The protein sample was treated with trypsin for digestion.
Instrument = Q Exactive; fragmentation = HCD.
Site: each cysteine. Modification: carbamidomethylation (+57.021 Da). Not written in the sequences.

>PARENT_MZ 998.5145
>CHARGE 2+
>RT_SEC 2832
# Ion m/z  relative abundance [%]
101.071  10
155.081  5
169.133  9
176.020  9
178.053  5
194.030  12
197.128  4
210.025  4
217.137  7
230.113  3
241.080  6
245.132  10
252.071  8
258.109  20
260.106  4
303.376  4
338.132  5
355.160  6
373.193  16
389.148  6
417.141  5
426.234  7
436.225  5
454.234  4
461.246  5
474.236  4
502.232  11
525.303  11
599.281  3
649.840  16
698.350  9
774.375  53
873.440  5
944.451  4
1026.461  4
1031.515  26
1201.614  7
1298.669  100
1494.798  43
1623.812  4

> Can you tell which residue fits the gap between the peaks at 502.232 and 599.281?
The residue mass of proline (P) is 97.053, which matches the gap of 97.049.

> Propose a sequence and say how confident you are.
LMQEPVPGISAVPSETNAR (0.99)

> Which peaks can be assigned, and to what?
101.071 [imm(Q)], 155.081 [int PG], 169.133 [int PV-CO], 197.128 [int PV], 217.137 [a2], 230.113 [int QE-CO], 245.132 [b2], 258.109 [int QE], 260.106 [int MQ], 355.160 [int QEP], 373.193 [b3], 389.148 [int MQE], 426.234 [int PGISA], 461.246 [y4], 474.236 [a4], 502.232 [b4], 525.303 [int PGISAV], 599.281 [b5], 649.840 [y13++], 698.350 [b6], 774.375 [y7], 873.440 [y8], 1031.515 [y10], 1201.614 [y12], 1298.669 [y13], 1494.798 [y15], 1623.812 [y16]